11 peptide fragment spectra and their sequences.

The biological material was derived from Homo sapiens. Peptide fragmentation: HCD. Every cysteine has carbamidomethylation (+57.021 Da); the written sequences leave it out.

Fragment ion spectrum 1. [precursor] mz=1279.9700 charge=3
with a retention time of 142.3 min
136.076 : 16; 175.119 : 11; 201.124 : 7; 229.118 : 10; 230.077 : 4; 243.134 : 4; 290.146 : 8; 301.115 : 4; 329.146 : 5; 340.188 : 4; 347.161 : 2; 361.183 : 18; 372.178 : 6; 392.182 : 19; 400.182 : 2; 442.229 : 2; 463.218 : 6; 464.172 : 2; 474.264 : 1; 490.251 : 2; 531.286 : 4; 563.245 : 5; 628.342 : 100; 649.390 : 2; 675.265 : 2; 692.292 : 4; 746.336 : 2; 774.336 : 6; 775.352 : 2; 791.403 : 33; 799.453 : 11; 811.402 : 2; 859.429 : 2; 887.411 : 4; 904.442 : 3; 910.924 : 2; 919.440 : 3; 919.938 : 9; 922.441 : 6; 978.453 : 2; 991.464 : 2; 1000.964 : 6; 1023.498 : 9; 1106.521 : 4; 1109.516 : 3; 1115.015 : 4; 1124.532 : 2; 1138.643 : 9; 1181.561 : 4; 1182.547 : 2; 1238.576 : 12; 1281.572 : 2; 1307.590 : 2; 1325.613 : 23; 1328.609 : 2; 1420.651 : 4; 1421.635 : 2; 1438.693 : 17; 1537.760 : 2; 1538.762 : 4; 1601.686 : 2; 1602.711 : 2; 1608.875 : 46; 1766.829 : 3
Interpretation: FNSIM[Oxidation]KCDVDIRKDLYANTVLSGGTTMYPGIADR
Probability correct: 90%
Next best: none found
Mods: oxidation on M5
Neutral mass: 3836.888 Da
Marked peaks: 175.119 = y1+, 290.146 = y2+, 361.183 = y3+, 474.264 = y4+, 531.286 = y5+, 628.342 = y6+, 791.403 = y7+, 922.441 = y8+, 1023.498 = y9+, 1124.532 = y10+, 1181.561 = y11+, 1238.576 = y12+, 1325.613 = y13+, 1438.693 = y14+, 1537.760 = y15+, 904.442 = y8-H2O+, 1106.521 = y10-H2O+, 1307.590 = y13-H2O+, 811.402 = y16-NH3++, 201.124 = internal SI, 229.118 = internal DI, 392.182 = internal DLY, 463.218 = internal DLYA, 136.076 = immonium Y

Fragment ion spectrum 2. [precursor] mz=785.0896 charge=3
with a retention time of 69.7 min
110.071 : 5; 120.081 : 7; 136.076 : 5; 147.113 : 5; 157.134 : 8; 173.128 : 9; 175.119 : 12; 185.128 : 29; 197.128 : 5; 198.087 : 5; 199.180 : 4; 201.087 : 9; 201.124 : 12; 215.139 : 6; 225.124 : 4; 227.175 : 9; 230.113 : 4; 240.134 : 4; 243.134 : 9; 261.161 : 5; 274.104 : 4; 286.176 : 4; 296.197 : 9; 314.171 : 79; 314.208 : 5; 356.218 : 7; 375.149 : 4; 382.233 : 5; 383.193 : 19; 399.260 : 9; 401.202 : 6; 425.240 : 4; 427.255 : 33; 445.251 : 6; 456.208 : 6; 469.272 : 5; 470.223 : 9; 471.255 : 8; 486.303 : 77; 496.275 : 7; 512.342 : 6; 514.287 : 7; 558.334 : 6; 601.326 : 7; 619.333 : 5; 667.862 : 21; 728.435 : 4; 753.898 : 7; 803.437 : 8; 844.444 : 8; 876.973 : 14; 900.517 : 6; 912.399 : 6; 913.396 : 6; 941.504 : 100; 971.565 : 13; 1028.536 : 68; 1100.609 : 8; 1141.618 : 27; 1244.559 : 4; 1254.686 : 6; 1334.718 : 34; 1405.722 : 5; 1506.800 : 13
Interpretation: [Acetyl]-AEKTEGKIAELLSPGSVDPLTR
Probability correct: 90%
Next best: none found
Mods: acetylation on the N-terminus
Source protein: Serpin B6 (SERPINB6, P35237)
Neutral mass: 2352.247 Da
Marked peaks: 175.119 = y1+, 486.303 = y4+, 601.326 = y5+, 844.444 = y8+, 941.504 = y9+, 471.255 = y9++, 1028.536 = y10+, 1141.618 = y11+, 876.973 = b17++, 469.272 = y4-NH3+, 296.197 = internal LLS-H2O, 314.171 = internal IAE, 314.208 = internal LLS, 356.218 = internal ELL, 425.240 = internal VDPL, 427.255 = internal IAEL, 456.208 = internal PGSVD
Probable second peptide in the scan: ISGETIFVTAPHEATAGIIGVNR/3 at m/z 785.09, with 201.124 = b2+, 445.251 = y4+, 558.334 = y5+, 728.435 = y7+, 971.565 = y10+, 1100.609 = y11+, 1334.718 = y13+, 1506.800 = y15+

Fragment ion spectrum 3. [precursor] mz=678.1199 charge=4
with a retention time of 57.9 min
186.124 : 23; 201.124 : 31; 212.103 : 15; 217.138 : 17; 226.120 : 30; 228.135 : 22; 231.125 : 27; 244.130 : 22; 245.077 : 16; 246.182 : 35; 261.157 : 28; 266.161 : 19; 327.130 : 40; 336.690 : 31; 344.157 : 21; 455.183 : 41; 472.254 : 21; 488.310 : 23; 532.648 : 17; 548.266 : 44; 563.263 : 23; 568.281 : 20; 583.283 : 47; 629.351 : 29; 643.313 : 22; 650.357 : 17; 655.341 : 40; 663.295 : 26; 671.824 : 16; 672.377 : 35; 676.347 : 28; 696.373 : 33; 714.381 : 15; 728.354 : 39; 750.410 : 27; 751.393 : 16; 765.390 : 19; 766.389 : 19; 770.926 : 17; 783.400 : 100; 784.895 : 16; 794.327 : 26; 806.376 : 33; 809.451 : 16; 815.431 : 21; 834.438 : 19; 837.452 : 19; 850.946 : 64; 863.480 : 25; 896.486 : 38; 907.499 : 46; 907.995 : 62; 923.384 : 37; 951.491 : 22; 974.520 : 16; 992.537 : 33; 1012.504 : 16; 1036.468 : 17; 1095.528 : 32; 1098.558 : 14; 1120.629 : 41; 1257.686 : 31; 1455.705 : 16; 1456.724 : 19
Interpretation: SLKPNDQILAEDKHKELFDELVK
Probability correct: 99%
Next best: none found
Mods: none
Source protein: Adenosine kinase (ADK, P55263)
Neutral mass: 2708.450 Da
Marked peaks: 246.182 = y2+, 488.310 = y4+, 750.410 = y6+, 863.480 = y7+, 992.537 = y8+, 1120.629 = y9+, 1257.686 = y10+, 629.351 = y10++, 815.431 = y13++, 850.946 = y14++, 907.499 = y15++, 201.124 = b2+, 655.341 = b6+, 783.400 = b7+, 896.486 = b8+, 974.520 = y8-H2O+, 765.390 = b7-H2O+, 327.130 = internal PND, 907.995 = y15++ isotope

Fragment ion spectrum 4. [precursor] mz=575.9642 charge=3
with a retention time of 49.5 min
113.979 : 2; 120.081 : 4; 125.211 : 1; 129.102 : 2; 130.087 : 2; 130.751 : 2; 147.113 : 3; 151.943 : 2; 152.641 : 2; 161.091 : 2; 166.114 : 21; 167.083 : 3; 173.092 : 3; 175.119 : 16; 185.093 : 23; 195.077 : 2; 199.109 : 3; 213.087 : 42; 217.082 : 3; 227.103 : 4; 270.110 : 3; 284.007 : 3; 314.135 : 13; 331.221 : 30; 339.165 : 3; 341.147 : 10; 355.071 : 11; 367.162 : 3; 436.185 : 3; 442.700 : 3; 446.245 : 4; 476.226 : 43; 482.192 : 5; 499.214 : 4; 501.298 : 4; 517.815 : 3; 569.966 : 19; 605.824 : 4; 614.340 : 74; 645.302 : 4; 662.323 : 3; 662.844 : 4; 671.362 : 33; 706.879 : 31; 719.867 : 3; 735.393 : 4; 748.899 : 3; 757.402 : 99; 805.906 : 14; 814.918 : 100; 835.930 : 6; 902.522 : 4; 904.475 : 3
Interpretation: PDTANPELILSEDRR
Probability correct: 99%
Next best: none found
Mods: none
Source protein: E3 ubiquitin-protein ligase TRIM11 (TRIM11, Q96F44)
Neutral mass: 1724.871 Da
Marked peaks: 175.119 = y1+, 331.221 = y2+, 166.114 = y2++, 446.245 = y3+, 662.323 = y5+, 614.340 = y10++, 671.362 = y11++, 706.879 = y12++, 757.402 = y13++, 814.918 = y14++, 213.087 = b2+, 314.135 = b3+, 499.214 = b5+, 645.302 = y5-NH3+, 605.824 = y10-NH3++, 662.844 = y11-NH3++, 805.906 = y14-H2O++, 195.077 = b2-H2O+, 367.162 = b4-H2O+, 482.192 = b5-NH3+, 185.093 = a2+, 569.966 = precursor-H2O+++, 173.092 = internal TA, 199.109 = internal PE-CO, 217.082 = internal DT, 227.103 = internal PE, 341.147 = internal NPE

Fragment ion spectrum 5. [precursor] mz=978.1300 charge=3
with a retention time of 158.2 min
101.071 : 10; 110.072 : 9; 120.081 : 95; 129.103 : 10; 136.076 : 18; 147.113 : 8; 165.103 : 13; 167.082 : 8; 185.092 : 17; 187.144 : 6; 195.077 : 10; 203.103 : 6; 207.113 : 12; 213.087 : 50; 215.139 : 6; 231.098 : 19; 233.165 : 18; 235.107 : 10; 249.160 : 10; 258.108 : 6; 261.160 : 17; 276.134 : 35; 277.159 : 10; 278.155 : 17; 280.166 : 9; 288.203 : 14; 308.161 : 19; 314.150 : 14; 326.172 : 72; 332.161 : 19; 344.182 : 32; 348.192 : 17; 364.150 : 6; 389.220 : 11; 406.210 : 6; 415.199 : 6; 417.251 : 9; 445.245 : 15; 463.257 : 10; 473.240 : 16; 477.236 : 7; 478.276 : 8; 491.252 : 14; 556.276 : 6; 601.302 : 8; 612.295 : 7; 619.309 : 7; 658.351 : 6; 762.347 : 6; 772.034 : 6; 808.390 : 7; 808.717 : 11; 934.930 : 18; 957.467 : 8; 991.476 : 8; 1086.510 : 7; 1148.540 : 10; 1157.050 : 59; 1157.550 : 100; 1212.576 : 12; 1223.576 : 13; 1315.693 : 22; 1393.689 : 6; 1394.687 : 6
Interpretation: ETLFQPSFIGMESAGIHETTYNSIMK isolated at M+1
Probability correct: 90%
Next best: none found
Mods: none
Neutral mass: 2931.368 Da (M+1 peak)
Marked peaks: 147.113 = y1+, 278.155 = y2+, 478.276 = y4+, 957.467 = y8+, 1086.510 = y9+, 1223.576 = y10+, 612.295 = y10++, 1393.689 = y12+, 934.930 = y17++, 991.476 = y18++, 1157.050 = y21++, 231.098 = b2+, 344.182 = b3+, 491.252 = b4+, 619.309 = b5+, 129.103 = y1-H2O+, 1148.540 = y21-NH3++, 1212.576 = y22-NH3++, 213.087 = b2-H2O+, 326.172 = b3-H2O+, 473.240 = b4-H2O+, 601.302 = b5-H2O+, 203.103 = a2+, 463.257 = a4+, 167.082 = internal PS-H2O, 185.092 = internal PS, 187.144 = internal TL-CO, 207.113 = internal SF-CO, 215.139 = internal TL, 233.165 = internal LF-CO, 235.107 = internal SF, 261.160 = internal LF, 276.134 = internal FQ, 314.150 = internal PSF-H2O, 332.161 = internal PSF, 348.192 = internal SFI, 389.220 = internal LFQ, 445.245 = internal PSFI, 101.071 = immonium Q, 110.072 = immonium H, 120.081 = immonium F, 136.076 = immonium Y, 1157.550 = y21++ isotope, 1394.687 = y12+ isotope

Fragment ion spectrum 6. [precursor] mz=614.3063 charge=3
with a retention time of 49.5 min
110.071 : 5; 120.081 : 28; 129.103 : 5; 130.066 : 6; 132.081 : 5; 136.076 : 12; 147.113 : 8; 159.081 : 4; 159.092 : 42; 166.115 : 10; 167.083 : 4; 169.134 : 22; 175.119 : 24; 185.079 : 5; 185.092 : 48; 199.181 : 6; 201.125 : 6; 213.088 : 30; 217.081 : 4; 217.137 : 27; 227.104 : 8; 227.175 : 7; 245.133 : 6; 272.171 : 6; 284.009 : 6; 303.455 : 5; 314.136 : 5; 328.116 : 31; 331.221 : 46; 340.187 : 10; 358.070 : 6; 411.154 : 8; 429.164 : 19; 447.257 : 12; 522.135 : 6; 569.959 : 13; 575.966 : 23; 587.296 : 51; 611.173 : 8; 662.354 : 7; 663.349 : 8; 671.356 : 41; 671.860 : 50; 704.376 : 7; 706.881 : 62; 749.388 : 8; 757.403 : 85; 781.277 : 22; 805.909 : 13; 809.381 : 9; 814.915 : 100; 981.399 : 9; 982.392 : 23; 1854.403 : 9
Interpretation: DPDTANPELILSEDRR
Probability correct: 90%
Next best: none found
Mods: none
Source protein: E3 ubiquitin-protein ligase TRIM11 (TRIM11, Q96F44)
Neutral mass: 1839.897 Da
Marked peaks: 175.119 = y1+, 331.221 = y2+, 166.115 = y2++, 671.356 = y11++, 706.881 = y12++, 757.403 = y13++, 814.915 = y14++, 575.966 = y15+++, 213.088 = b2+, 328.116 = b3+, 429.164 = b4+, 662.354 = y11-H2O++, 805.909 = y14-H2O++, 411.154 = b4-H2O+, 185.092 = a2+, 199.181 = internal LI-CO, 201.125 = internal LS, 217.081 = internal DT, 227.104 = internal PE, 227.175 = internal LI, 314.136 = internal PDT, 340.187 = internal PEL, 671.860 = y11++ isotope

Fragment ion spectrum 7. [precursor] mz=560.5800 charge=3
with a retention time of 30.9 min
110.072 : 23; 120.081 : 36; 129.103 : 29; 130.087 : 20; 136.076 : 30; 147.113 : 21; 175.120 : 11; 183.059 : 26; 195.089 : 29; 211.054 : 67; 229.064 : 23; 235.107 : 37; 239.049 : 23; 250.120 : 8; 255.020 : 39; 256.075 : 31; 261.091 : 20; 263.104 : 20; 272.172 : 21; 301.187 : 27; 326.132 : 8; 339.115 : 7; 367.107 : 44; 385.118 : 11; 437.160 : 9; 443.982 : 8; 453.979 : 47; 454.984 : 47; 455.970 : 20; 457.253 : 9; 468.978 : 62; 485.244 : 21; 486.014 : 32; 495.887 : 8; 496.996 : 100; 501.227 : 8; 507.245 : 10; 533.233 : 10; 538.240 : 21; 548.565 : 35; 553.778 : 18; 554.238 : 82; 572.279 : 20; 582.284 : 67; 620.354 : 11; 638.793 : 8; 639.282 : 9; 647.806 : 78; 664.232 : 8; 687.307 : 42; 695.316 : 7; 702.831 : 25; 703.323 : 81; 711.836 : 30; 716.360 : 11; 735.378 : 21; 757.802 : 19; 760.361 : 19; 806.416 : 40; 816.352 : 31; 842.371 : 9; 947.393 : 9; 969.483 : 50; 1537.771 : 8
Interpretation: CPQMGHYADRYPGK
Probability correct: 90%
Next best: none found
Mods: only the fixed ones
Source protein: Pancreatic triacylglycerol lipase (PNLIP, P16233)
Neutral mass: 1678.718 Da
Marked peaks: 147.113 = y1+, 301.187 = y3+, 620.354 = y5+, 735.378 = y6+, 806.416 = y7+, 969.483 = y8+, 485.244 = y8++, 553.778 = y9++, 582.284 = y10++, 647.806 = y11++, 711.836 = y12++, 760.361 = y13++, 507.245 = y13+++, 129.103 = y1-H2O+, 130.087 = y1-NH3+, 638.793 = y11-H2O++, 702.831 = y12-H2O++, 703.323 = y12-NH3++, 110.072 = immonium H, 136.076 = immonium Y

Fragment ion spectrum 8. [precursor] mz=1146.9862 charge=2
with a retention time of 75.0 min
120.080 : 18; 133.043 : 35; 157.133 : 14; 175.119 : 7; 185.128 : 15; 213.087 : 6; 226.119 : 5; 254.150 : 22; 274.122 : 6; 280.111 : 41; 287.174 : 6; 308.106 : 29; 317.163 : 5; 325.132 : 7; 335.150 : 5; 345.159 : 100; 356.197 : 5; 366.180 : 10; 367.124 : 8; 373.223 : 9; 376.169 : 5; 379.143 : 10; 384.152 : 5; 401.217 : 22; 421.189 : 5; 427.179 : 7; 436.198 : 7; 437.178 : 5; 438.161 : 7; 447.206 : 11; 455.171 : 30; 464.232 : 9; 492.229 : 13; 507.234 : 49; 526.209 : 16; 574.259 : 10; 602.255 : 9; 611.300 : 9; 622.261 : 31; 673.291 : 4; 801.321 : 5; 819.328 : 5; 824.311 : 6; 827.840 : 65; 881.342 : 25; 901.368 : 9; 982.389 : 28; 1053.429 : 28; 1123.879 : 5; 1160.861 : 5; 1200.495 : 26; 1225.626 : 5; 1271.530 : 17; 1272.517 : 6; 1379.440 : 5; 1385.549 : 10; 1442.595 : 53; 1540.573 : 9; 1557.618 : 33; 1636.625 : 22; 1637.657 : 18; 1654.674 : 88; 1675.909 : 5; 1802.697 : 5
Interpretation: AICFFPN[Deamidated]GNAFATGSDDATCR
Probability correct: 99%
Next best: none found
Mods: deamidation on N7
Source protein: Guanine nucleotide-binding protein G(I)/G(S)/G(T) subunit beta-1 (GNB1, P62873)
Neutral mass: 2291.958 Da
Marked peaks: 175.119 = y1+, 335.150 = y2+, 436.198 = y3+, 507.234 = y4+, 622.261 = y5+, 881.342 = y8+, 982.389 = y9+, 1053.429 = y10+, 1200.495 = y11+, 1271.530 = y12+, 1442.595 = y14+, 1557.618 = y15+, 1654.674 = y16+, 827.840 = y16++, 901.368 = y17++, 185.128 = b2+, 345.159 = b3+, 492.229 = b4+, 1637.657 = y16-NH3+, 819.328 = y16-NH3++, 157.133 = a2+, 317.163 = a3+, 464.232 = a4+, 213.087 = internal PN[Deamidated], 274.122 = internal IC, 280.111 = internal CF-CO, 308.106 = internal CF, 384.152 = internal PN[Deamidated]GN, 421.189 = internal ICF, 602.255 = internal PN[Deamidated]GNAF, 120.080 = immonium F, 133.043 = immonium C(cam)

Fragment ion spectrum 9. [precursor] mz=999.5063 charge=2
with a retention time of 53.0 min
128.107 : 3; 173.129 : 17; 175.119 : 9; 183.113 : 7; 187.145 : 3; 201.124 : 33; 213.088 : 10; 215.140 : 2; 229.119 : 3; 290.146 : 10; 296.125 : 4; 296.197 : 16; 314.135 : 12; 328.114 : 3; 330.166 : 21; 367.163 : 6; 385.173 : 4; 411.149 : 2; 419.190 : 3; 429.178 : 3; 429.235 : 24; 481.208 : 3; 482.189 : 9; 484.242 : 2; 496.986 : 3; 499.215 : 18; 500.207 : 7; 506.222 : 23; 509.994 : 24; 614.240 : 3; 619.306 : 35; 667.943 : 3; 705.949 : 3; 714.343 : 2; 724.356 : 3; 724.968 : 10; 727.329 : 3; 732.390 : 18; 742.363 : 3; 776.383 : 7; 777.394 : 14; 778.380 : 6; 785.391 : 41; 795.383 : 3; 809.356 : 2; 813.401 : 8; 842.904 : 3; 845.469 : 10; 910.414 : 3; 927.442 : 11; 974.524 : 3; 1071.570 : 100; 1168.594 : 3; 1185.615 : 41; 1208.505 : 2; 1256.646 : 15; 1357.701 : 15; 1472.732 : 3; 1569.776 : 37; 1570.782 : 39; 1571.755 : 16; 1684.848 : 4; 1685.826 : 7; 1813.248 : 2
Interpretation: VTLDPDTANPELILSEDR
Probability correct: 99%
Next best: none found
Mods: none
Source protein: E3 ubiquitin-protein ligase TRIM11 (TRIM11, Q96F44)
Neutral mass: 1996.998 Da
Marked peaks: 175.119 = y1+, 290.146 = y2+, 419.190 = y3+, 506.222 = y4+, 619.306 = y5+, 732.390 = y6+, 845.469 = y7+, 974.524 = y8+, 1071.570 = y9+, 1185.615 = y10+, 1256.646 = y11+, 1357.701 = y12+, 1472.732 = y13+, 1569.776 = y14+, 785.391 = y14++, 842.904 = y15++, 201.124 = b2+, 429.235 = b4+, 742.363 = b7+, 813.401 = b8+, 927.442 = b9+, 1168.594 = y10-NH3+, 776.383 = y14-H2O++, 183.113 = b2-H2O+, 296.197 = b3-H2O+, 724.356 = b7-H2O+, 795.383 = b8-H2O+, 910.414 = b9-NH3+, 173.129 = a2+, 187.145 = internal TL-CO, 213.088 = internal DP, 215.140 = internal TL, 229.119 = internal LD, 296.125 = internal PDT-H2O, 314.135 = internal PDT, 328.114 = internal DPD, 330.166 = internal TLD, 385.173 = internal PDTA, 499.215 = internal PDTAN, 1570.782 = y14+ isotope

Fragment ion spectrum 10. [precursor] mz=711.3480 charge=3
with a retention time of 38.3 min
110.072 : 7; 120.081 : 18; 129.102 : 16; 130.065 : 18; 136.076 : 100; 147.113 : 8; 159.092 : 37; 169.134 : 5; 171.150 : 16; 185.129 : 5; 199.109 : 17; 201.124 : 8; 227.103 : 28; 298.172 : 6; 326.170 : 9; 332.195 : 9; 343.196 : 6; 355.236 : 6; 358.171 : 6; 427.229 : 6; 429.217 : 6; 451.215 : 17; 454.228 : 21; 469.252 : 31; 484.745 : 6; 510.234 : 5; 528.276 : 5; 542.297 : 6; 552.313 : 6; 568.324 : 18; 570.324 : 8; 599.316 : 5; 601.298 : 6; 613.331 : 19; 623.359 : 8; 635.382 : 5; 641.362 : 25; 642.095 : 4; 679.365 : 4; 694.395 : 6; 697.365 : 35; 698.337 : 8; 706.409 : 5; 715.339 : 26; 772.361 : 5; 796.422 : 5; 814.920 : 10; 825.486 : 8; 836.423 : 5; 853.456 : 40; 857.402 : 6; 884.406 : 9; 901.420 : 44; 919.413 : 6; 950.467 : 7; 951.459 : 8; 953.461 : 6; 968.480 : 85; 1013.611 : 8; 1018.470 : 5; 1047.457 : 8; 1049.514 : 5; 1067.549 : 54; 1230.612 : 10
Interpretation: PEVQFNWYVDGVEVHNAK isolated at M+1
Probability correct: 90%
Next best: none found
Mods: none
Neutral mass: 2131.022 Da (M+1 peak)
Marked peaks: 147.113 = y1+, 332.195 = y3+, 469.252 = y4+, 568.324 = y5+, 697.365 = y6+, 796.422 = y7+, 853.456 = y8+, 427.229 = y8++, 968.480 = y9+, 484.745 = y9++, 1067.549 = y10+, 1230.612 = y11+, 227.103 = b2+, 326.170 = b3+, 454.228 = b4+, 601.298 = b5+, 715.339 = b6+, 901.420 = b7+, 129.102 = y1-H2O+, 201.124 = y2-NH3+, 836.423 = y8-NH3+, 950.467 = y9-H2O+, 951.459 = y9-NH3+, 884.406 = b7-NH3+, 1047.457 = b8-NH3+, 199.109 = a2+, 298.172 = a3+, 110.072 = immonium H, 120.081 = immonium F, 136.076 = immonium Y, 159.092 = immonium W

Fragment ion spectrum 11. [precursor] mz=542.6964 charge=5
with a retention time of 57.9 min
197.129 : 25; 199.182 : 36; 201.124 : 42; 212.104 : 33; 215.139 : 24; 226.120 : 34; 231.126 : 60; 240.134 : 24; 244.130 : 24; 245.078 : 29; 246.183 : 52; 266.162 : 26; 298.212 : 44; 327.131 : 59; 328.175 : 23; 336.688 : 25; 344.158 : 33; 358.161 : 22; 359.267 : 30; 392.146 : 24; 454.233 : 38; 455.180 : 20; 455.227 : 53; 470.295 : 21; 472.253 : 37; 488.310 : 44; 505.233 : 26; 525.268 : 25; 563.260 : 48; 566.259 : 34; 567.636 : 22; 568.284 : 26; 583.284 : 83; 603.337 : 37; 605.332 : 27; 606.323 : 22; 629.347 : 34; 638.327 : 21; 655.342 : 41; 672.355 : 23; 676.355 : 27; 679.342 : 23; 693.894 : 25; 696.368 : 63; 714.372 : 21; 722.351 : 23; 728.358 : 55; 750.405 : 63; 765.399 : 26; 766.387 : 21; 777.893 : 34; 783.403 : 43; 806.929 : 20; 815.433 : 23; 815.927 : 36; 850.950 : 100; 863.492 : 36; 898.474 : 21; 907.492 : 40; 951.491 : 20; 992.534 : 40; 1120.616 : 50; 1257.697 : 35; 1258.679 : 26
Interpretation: SLKPNDQILAEDKHKELFDELVK
Probability correct: 99%
Next best: none found
Mods: none
Source protein: Adenosine kinase (ADK, P55263)
Neutral mass: 2708.446 Da
Marked peaks: 246.183 = y2+, 359.267 = y3+, 488.310 = y4+, 603.337 = y5+, 750.405 = y6+, 863.492 = y7+, 992.534 = y8+, 1257.697 = y10+, 629.347 = y10++, 815.433 = y13++, 850.950 = y14++, 567.636 = y14+++, 907.492 = y15++, 201.124 = b2+, 655.342 = b6+, 328.175 = b6++, 783.403 = b7+, 605.332 = b11++, 470.295 = y4-H2O+, 765.399 = b7-H2O+, 212.104 = internal PN, 244.130 = internal DK, 245.078 = internal ED, 266.162 = internal KH, 298.212 = internal ILA, 327.131 = internal PND, 358.161 = internal DEL, 392.146 = internal FDE, 455.227 = internal KPND, 505.233 = internal ELFD